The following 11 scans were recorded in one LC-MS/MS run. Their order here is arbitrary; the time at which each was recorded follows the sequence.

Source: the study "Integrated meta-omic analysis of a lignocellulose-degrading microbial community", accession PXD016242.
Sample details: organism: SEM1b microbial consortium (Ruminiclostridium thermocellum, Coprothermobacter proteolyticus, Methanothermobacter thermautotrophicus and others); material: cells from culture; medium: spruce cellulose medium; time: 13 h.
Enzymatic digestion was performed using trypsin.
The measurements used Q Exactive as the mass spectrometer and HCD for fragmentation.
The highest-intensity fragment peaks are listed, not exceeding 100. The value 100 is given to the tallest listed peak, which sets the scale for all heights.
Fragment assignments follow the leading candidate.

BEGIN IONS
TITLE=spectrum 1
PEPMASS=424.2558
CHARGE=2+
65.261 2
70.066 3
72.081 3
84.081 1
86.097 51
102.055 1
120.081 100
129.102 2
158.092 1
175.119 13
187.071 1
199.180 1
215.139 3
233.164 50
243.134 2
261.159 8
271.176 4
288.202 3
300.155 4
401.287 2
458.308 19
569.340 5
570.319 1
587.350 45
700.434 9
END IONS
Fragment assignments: 120.081 immonium F, 86.097 immonium L/I, 233.164 a2, 587.350 y5, 458.308 y4, 175.119 y1, 700.434 y6, 261.159 b2, 569.340 y5-H2O, 271.176 y2-NH3, 300.155 internal LEG, 215.139 internal LE-CO, 288.202 y2, 243.134 internal LE, 401.287 y3, 102.055 immonium E, 187.071 internal EG, 570.319 y5-NH3, 158.092 y1-NH3
Likeliest peptide: FLEGLIR (0.99)
Elution time: 29.4 minutes

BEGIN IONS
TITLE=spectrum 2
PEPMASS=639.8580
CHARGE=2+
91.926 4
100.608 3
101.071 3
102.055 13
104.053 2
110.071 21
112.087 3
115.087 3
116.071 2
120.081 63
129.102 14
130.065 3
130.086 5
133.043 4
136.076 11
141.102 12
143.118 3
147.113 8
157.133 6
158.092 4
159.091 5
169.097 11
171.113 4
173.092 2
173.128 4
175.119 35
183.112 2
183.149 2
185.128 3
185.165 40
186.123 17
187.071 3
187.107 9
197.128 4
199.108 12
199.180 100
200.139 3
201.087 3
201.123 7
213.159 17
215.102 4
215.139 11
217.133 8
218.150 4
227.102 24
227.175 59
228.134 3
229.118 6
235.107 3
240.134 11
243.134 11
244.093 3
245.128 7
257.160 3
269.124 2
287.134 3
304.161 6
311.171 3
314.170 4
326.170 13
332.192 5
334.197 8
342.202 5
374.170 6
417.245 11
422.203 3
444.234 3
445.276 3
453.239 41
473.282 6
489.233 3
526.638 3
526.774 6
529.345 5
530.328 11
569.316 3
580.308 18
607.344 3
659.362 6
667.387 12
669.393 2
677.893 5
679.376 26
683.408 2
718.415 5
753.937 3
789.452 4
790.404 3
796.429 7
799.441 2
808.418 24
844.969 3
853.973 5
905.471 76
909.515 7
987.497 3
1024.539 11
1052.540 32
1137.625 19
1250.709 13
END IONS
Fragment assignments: 199.180 a2, 905.471 y7, 120.081 immonium F, 227.175 b2, 453.239 y7++, 175.119 y1, 1052.540 y8, 679.376 y5, 808.418 y6, 227.102 internal PE, 580.308 y4, 102.055 immonium E, 326.170 internal PEV, 199.108 internal PE-CO, 417.245 y3, 215.139 internal LE-CO, 243.134 internal LE, 136.076 immonium Y, 217.133 internal FP-CO, 201.123 internal EV-CO, 245.128 internal FP, 229.118 internal EV, 526.774 y8++, 304.161 y2, 374.170 internal FPE, 158.092 y1-NH3, 287.134 y2-NH3, 112.087 immonium R-NH3, 489.233 internal PEVY, 444.234 y7-H2O++, 790.404 y6-H2O
Likeliest peptide: LIFPEVYLER (0.99)
Elution time: 40.2 minutes

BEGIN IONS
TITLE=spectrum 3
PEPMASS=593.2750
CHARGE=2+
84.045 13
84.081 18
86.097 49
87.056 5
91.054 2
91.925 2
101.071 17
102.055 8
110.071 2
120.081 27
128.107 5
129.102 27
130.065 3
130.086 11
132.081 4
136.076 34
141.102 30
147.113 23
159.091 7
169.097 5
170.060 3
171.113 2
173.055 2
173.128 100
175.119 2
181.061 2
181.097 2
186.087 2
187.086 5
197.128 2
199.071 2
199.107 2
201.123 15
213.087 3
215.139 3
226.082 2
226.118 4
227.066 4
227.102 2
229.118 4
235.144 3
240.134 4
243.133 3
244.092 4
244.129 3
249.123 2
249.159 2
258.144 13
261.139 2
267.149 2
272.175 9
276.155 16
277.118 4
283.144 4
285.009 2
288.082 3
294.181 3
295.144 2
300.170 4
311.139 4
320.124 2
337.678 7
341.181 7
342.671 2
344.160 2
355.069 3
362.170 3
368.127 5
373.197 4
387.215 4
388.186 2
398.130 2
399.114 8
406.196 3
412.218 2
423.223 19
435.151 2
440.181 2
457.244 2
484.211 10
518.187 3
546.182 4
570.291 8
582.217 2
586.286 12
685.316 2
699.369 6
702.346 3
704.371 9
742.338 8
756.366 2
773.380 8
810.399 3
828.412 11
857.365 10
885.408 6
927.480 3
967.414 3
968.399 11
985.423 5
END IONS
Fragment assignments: 173.128 a2, 86.097 immonium L/I, 129.102 y1-H2O, 120.081 immonium F, 147.113 y1, 423.223 y3, 84.081 immonium K-NH3, 101.071 immonium Q, 276.155 y2, 201.123 b2, 258.144 y2-H2O, 84.045 immonium E-H2O, 968.399 y8-NH3, 130.086 y1-NH3, 857.365 y7, 570.291 y4, 102.055 immonium E, 742.338 y6, 985.423 y8, 277.118 internal FE, 244.092 internal QD, 967.414 y8-H2O, 288.082 internal DGD, 406.196 y3-NH3, 173.055 internal DG, 320.124 internal GDF, 435.151 internal DGDF, 295.144 internal FF, 249.123 internal FE-CO, 267.149 internal FF-CO, 685.316 y5
Likeliest peptide: SIQDGDFFEK (0.99)
Elution time: 23.4 minutes

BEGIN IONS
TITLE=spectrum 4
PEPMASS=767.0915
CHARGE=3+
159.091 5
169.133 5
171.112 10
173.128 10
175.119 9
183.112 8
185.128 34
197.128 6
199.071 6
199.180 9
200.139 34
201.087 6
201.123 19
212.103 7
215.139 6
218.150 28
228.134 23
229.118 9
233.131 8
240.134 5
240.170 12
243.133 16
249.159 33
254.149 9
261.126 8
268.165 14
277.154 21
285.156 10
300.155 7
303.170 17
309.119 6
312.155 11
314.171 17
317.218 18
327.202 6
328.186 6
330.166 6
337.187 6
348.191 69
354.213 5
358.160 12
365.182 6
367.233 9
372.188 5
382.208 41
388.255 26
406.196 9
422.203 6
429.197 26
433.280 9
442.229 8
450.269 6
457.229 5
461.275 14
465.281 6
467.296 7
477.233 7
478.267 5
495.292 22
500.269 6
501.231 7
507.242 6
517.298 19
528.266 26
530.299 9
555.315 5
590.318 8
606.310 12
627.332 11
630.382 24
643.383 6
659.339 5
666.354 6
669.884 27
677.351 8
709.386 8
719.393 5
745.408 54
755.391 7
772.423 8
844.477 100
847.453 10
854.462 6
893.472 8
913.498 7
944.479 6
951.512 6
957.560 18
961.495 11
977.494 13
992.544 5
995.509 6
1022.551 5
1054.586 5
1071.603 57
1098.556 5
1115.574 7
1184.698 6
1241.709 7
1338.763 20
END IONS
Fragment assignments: 844.477 y8, 348.191 b3, 1071.603 y10, 745.408 y7, 382.208 internal LGNP, 200.139 y2-H2O, 185.128 b2, 249.159 internal LY-CO, 218.150 y2, 669.884 y13++, 429.197 internal DIEA, 388.255 y4, 630.382 y6, 228.134 internal IN, 495.292 internal PGINI, 277.154 internal LY, 1338.763 y13, 201.123 y2-NH3, 517.298 y5, 957.560 y9, 317.218 y3, 314.171 internal IEA, 243.133 internal IE, 268.165 internal PGI, 461.275 b4, 358.160 internal DIE, 312.155 internal IES-H2O, 961.495 b9, 171.112 internal LG, 847.453 b8, 285.156 internal LGN, 229.118 internal DI, 406.196 internal YIE, 433.280 a4, 772.423 b7-H2O, 442.229 internal NIVD, 590.318 b5, 677.351 b6, 1115.574 b11, 1241.709 y12, 300.155 internal EAV, 212.103 internal NP, 328.186 internal IVD, 201.087 internal EA, 500.269 y5-NH3, 327.202 internal NIV, 1184.698 y11, 944.479 b9-NH3, 215.139 internal IE-CO, 330.166 internal IES, 659.339 b6-H2O, 1054.586 y10-NH3, 372.188 internal SLGN, 457.229 internal VDIE
Likeliest peptide: ALYIESLGNPGINIVDIEAVAK (0.99)
Elution time: 53.9 minutes

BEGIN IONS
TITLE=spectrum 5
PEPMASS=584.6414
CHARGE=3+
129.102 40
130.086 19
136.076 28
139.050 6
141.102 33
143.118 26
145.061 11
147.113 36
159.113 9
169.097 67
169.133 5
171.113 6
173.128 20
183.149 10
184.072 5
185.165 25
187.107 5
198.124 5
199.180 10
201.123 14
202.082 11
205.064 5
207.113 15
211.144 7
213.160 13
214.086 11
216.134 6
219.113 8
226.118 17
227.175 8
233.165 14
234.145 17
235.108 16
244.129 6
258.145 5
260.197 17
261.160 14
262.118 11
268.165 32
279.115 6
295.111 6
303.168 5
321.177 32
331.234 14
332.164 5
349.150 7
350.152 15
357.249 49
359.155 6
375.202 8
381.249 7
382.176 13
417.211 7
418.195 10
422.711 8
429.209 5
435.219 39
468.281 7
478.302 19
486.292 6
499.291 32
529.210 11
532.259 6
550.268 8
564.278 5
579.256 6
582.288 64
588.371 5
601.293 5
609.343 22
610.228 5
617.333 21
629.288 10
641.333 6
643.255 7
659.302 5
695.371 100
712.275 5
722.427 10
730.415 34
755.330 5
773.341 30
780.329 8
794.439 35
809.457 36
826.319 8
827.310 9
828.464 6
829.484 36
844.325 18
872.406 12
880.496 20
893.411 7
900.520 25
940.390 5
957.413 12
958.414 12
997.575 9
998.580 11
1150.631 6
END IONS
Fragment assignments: 129.102 y1-H2O, 147.113 y1, 809.457 y7, 773.341 b8, 609.343 y5, 880.496 y8, 130.086 y1-NH3, 478.302 y4, 226.118 b3-H2O, 260.197 y2, 331.234 y3, 872.406 b9, 145.061 b2, 629.288 b13-NH3++, 722.427 y6, 1150.631 y11, 359.155 b4, 216.134 a3, 244.129 b3, 659.302 b7, 755.330 b8-H2O
Likeliest peptide: GSVDDKGNVASLMFALK (0.90)
Probable second peptide in the scan: YAFM(+15.99)GGSNLVIFNSSK (3+), giving 234.145 y2, 235.108 b2, 321.177 y3, 382.176 b3, 435.219 y4, 529.210 b4, 582.288 y5, 643.255 b6, 695.371 y6, 794.439 y7, 844.325 b8, 957.413 b9
Elution time: 32.6 minutes

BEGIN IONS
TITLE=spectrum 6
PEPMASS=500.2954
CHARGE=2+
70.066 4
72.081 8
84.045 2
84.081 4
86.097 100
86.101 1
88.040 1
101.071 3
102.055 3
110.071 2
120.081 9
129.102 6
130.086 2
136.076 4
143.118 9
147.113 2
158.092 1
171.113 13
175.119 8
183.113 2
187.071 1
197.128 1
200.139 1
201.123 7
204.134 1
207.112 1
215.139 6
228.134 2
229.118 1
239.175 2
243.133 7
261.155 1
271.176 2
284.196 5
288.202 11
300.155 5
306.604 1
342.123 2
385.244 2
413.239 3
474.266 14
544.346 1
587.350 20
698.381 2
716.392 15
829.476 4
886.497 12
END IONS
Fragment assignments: 86.097 immonium L/I, 587.350 y5, 716.392 y6, 474.266 y4, 171.113 b2, 886.497 y8, 288.202 y2, 143.118 a2, 175.119 y1, 243.133 internal LE, 215.139 internal LE-CO, 300.155 internal GLE, 284.196 b3, 829.476 y7, 413.239 b4, 102.055 immonium E, 84.045 immonium E-H2O, 698.381 y6-H2O, 271.176 y2-NH3, 385.244 a4, 187.071 internal GE, 158.092 y1-NH3
Likeliest peptide: LGLELGEIR (0.99)
Elution time: 27.9 minutes

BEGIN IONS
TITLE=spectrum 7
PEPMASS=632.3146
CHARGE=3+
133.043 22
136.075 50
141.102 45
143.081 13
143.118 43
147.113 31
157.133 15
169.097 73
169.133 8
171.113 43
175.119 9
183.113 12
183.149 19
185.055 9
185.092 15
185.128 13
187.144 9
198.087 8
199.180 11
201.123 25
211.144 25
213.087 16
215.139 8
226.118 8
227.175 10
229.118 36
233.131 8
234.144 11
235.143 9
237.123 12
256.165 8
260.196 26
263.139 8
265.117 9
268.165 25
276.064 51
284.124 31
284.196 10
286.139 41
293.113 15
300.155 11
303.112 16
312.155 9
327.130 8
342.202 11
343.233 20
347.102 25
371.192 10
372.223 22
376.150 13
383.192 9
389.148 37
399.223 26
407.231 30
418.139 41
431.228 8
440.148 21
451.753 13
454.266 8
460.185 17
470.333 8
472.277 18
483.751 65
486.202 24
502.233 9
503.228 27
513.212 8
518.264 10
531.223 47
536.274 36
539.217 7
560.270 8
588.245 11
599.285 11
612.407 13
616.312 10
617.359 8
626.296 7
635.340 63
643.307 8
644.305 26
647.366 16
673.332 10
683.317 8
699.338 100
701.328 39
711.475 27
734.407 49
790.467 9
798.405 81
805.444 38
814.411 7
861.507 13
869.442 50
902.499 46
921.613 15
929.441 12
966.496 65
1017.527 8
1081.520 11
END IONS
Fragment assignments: 699.338 y5, 798.405 y6, 483.751 y8++, 966.496 y8, 635.340 y5-CH4SO, 869.442 y7, 136.075 immonium Y, 734.407 y6-CH4SO, 531.223 b5, 902.499 y8-CH4SO, 286.139 internal GLD, 418.139 b4, 701.328 b7, 805.444 y7-CH4SO, 389.148 internal C(+57.02)DL, 536.274 y4, 284.124 internal DPA, 147.113 y1, 407.231 y3, 503.228 a5, 260.196 y2, 399.223 internal DLLG, 644.305 b6, 347.102 internal AC(+57.02)D, 268.165 internal PAV, 133.043 immonium C(cam), 440.148 internal YEM(+15.99), 343.233 y3-CH4SO, 472.277 y4-CH4SO, 460.185 internal AC(+57.02)DL, 303.112 b3, 143.081 b2, 451.753 y8-CH4SO++, 929.441 b9, 342.202 internal DLL, 1081.520 y9, 616.312 a6, 518.264 y4-H2O, 673.332 a7, 284.196 internal LLG, 383.192 internal GLDP, 502.233 internal C(+57.02)DLL, 1017.527 y9-CH4SO, 431.228 internal PAVY, 683.317 b7-H2O, 513.212 b5-H2O, 560.270 internal PAVYE, 814.411 b8, 539.217 internal VYEM(+15.99), 626.296 b6-H2O
Likeliest peptide: AAC(+57.02)DLLGLDPAVYEM(+15.99)LK (0.99)
Elution time: 46.0 minutes

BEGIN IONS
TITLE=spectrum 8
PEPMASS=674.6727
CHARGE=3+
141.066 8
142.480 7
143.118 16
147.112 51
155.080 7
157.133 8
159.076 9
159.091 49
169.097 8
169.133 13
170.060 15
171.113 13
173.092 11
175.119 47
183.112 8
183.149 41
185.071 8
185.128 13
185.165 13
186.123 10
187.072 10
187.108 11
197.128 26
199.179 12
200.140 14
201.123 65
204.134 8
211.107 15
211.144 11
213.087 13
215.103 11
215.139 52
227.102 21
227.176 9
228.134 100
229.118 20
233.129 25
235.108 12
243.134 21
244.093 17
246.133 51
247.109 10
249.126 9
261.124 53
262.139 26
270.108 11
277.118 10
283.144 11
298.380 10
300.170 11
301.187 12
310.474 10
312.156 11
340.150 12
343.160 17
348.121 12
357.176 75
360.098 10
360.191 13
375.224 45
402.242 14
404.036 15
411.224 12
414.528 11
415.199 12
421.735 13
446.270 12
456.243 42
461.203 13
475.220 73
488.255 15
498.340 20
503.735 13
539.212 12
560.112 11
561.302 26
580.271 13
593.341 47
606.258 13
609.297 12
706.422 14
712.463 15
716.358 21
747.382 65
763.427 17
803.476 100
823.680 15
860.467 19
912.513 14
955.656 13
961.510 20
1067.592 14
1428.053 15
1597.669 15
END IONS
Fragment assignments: 228.134 b2, 357.176 b3, 475.220 internal PYVD, 747.382 y5, 147.112 y1, 159.091 immonium W, 375.224 y3, 456.243 b4, 262.139 y2, 561.302 y4, 716.358 b6, 961.510 y7, 860.467 y6, 343.160 internal NEV, 211.107 b2-NH3, 200.140 a2, 360.191 internal VPY, 421.735 y6-H2O++, 461.203 internal DMTL, 606.258 internal PYVDM, 340.150 b3-NH3, 415.199 internal WLD, 348.121 internal DMT
Likeliest peptide: LNEVPYVDMTLWWLDK (0.99)
Elution time: 63.1 minutes

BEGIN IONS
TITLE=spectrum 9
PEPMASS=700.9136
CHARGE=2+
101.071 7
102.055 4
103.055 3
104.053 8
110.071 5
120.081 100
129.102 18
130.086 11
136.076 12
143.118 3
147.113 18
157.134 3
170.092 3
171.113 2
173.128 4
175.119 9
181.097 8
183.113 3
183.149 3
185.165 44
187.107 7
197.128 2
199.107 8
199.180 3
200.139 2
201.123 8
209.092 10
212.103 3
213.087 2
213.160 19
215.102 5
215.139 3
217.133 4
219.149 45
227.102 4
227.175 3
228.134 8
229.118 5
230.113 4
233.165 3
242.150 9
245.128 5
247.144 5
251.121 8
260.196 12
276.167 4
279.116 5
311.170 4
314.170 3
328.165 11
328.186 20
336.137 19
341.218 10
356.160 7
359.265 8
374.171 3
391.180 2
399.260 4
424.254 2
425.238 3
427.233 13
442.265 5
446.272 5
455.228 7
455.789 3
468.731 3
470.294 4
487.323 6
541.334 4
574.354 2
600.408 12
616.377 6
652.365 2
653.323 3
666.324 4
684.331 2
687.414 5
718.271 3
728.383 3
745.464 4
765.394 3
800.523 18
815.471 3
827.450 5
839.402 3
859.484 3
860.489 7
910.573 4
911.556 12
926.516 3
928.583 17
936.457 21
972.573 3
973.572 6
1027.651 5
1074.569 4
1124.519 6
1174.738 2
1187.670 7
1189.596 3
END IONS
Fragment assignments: 120.081 immonium F, 129.102 y1-H2O, 147.113 y1, 800.523 y7, 928.583 y8, 260.196 y2, 911.556 y8-NH3, 600.408 y5, 130.086 y1-NH3, 209.092 b2-H2O, 341.218 internal VLQ, 199.107 a2, 359.265 y3, 101.071 immonium Q, 356.160 b3-H2O, 455.228 b4-H2O, 487.323 y4, 1027.651 y9, 442.265 internal QTVL, 102.055 a1, 227.102 b2, 470.294 y4-NH3, 910.573 y8-H2O, 455.789 y8-H2O++, 374.171 b3, 684.331 b6-H2O
Likeliest peptide: EPFVQTVLQVLK (0.99)
Probable second peptide in the scan: MFGMPWFTETR (2+), giving 175.119 y1, 276.167 y2, 279.116 b2, 336.137 b3, 653.323 y5, 839.402 y6, 936.457 y7, 1124.519 y9
Elution time: 49.8 minutes

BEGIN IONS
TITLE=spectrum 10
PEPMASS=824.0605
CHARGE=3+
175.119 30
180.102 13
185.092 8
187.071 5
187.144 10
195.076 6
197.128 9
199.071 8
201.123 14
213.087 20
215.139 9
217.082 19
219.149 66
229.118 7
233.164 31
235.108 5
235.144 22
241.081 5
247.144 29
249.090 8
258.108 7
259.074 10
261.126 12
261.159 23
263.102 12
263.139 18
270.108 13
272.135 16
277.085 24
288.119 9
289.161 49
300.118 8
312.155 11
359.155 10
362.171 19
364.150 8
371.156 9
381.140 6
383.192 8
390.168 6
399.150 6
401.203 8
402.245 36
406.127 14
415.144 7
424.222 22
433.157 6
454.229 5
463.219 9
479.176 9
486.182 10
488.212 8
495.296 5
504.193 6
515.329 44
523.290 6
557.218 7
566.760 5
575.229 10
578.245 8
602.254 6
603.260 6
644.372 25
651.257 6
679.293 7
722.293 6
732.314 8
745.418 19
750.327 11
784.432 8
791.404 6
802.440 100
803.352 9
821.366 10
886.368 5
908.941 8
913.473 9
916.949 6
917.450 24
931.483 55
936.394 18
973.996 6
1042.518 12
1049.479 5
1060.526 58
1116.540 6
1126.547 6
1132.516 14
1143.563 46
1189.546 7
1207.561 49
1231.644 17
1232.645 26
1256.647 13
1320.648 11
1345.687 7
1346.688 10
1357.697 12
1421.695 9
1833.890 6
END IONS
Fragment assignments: 802.440 y7, 219.149 a2, 1060.526 y9, 931.483 y8, 1207.561 y10, 289.161 y2, 1143.563 y10-CH4SO, 515.329 y4, 402.245 y3, 175.119 y1, 247.144 b2, 644.372 y5, 277.085 internal M(+15.99)E, 362.171 b3, 745.418 y6, 217.082 internal DT, 936.394 b9, 272.135 y2-NH3, 1132.516 b11-H2O, 201.123 internal DL-CO, 406.127 internal M(+15.99)EE, 1256.647 y11-CH4SO, 270.108 internal DTA-H2O, 263.102 internal FD, 1357.697 y12-CH4SO, 1042.518 y9-H2O, 261.126 internal IM(+15.99), 750.327 b7, 1320.648 y11, 259.074 internal M(+15.99)E-H2O, 187.144 internal LT-CO, 359.155 internal DTAA, 821.366 b8, 215.139 internal LT, 1421.695 y12, 197.128 internal LT-H2O, 479.176 internal FDTD, 913.473 y8-H2O, 463.219 b4, 288.119 internal DTA, 803.352 b8-H2O, 732.314 b7-H2O, 578.245 b5, 199.071 internal DT-H2O, 784.432 y7-H2O, 364.150 internal FDT, 401.203 internal ADLT, 249.090 internal M(+15.99)E-CO, 229.118 internal DL, 679.293 b6, 258.108 internal AAD, 1189.546 y10-H2O, 390.168 internal IM(+15.99)E, 433.157 internal DTDT, 1049.479 b10, 235.108 internal FD-CO, 187.071 internal AD
Likeliest peptide: VFDTDTAADLTIM(+15.99)EEGTELINR (0.99)
Elution time: 42.8 minutes

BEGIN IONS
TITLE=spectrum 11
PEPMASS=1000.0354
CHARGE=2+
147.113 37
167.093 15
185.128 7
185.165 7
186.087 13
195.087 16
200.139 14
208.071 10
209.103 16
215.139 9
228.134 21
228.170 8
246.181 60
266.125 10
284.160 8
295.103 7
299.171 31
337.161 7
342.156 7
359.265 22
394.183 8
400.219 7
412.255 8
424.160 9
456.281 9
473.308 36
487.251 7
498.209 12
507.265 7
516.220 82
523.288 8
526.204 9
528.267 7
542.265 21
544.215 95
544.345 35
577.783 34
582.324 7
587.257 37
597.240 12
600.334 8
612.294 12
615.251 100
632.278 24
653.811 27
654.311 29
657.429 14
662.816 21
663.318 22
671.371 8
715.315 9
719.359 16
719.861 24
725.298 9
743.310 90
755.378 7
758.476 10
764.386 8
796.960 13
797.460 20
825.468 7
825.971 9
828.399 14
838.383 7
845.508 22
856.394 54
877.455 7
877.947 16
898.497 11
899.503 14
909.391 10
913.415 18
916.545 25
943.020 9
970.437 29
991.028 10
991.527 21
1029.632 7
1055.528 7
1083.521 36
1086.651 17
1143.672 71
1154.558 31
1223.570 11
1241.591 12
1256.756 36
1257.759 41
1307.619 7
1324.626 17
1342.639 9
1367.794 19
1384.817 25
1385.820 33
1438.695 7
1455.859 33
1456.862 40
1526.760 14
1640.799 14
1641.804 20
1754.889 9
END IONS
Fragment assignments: 615.251 b6, 544.215 b5, 743.310 b7, 516.220 a5, 1143.672 y12, 246.181 y2, 856.394 b8, 1257.759 y13 isotope, 1456.862 y15 isotope, 587.257 a6, 147.113 y1, 473.308 y4, 1256.756 y13, 1083.521 b11, 544.345 y5, 577.783 b12++, 1385.820 y14 isotope, 1455.859 y15, 299.171 internal QLG, 1154.558 b12, 970.437 b10, 1384.817 y14, 916.545 y9, 719.861 b15-H2O++ isotope, 663.318 b14-H2O++ isotope, 359.265 y3, 845.508 y8, 542.265 b11++, 991.527 p-NH3++, 662.816 b14-H2O++, 228.134 internal NI, 797.460 y16++ isotope, 1641.804 b17 isotope, 1367.794 y14-NH3, 913.415 b9, 1086.651 y11, 1324.626 b14-H2O, 209.103 internal HA, 719.359 b15-H2O++, 195.087 internal GH, 167.093 internal GH-CO, 828.399 a8, 1526.760 b16, 657.429 y6, 200.139 internal NI-CO, 1640.799 b17, 186.087 internal AN, 796.960 y16++, 597.240 b6-H2O, 612.294 b13-H2O++, 1241.591 b13, 1223.570 b13-H2O, 758.476 y7, 266.125 internal GHA, 991.028 p-H2O++, 215.139 internal TL, 725.298 b7-H2O, 456.281 y4-NH3, 526.204 b5-H2O, 825.971 y17++ isotope, 715.315 a7, 1342.639 b14, 412.255 internal LANI, 228.170 y2-H2O, 394.183 internal GHAQ, 337.161 internal HAQ, 838.383 b8-H2O, 1055.528 a11, 1438.695 b15-NH3, 825.468 y17++, 342.156 internal FGH, 185.128 internal LA, 1029.632 y10, 400.219 internal TLAN
Likeliest peptide: DSFGHAQLGGLASTLANIVK (0.99)
Elution time: 45.5 minutes